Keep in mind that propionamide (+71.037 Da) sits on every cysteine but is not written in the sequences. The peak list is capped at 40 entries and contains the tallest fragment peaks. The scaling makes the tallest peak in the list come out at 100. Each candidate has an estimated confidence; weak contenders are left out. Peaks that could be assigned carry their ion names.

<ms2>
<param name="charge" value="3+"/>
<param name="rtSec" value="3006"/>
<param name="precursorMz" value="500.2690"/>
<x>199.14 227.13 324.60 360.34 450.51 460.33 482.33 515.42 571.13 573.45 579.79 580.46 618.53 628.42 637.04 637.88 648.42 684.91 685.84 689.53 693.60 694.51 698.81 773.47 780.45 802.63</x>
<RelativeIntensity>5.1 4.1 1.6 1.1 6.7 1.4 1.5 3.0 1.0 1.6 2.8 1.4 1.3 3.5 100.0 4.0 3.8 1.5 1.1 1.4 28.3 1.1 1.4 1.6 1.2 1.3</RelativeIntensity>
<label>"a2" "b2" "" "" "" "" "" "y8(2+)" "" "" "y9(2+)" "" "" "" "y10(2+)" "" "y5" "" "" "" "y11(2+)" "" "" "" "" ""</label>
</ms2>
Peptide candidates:
1) ILNEFYAPFKEK (confidence 99%)
Mods: none
Molecular formula: C73H107N15O19
Bond coverage: 5 of 11
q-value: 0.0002
Observed mass: 1497.785 Da

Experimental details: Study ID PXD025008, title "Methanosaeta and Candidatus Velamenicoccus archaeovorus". Sample conditions: run type: fraction series; organism: Methanosaeta and Candidatus Velamenicoccus archaeovorus (enrichment culture); material: cells; medium: methanogenic medium with limonene as carbon source; extract: 10 000 S pellet (10kS cells); fraction: gel slice 04. Enzymatic digestion was performed using trypsin. Fragmentation was carried out by CID, with LTQ Orbitrap Velos as the instrument. MS2 resolution: low (0.5 m/z tolerance).